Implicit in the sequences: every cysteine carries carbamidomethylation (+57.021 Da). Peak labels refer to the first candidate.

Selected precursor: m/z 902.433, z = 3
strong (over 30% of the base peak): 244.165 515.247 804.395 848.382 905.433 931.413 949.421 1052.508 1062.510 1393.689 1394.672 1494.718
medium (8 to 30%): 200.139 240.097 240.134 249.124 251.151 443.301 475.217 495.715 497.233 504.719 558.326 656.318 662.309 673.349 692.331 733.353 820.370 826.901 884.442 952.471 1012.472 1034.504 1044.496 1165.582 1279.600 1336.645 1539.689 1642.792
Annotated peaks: 244.165 (y2+), 443.301 (y4+), 558.326 (y5+), 673.349 (y6+), 949.421 (y8+), 475.217 (y8++), 662.309 (y11++), 656.318 (y6-NH3+), 931.413 (y8-H2O+), 1034.504 (y19-H2O++)
Possible peptides:
1. SQKEFADTIFTGGNIFT[+27.9949]M[+15.9949]DDAKPK, 0.35
Precursor neutral mass: 2704.277 Da

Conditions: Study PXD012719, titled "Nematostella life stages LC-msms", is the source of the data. The origin of the sample is Nematostella vectensis. The protein sample was treated with trypsin for digestion. Instrument used: Q Exactive. Fragmentation used: HCD.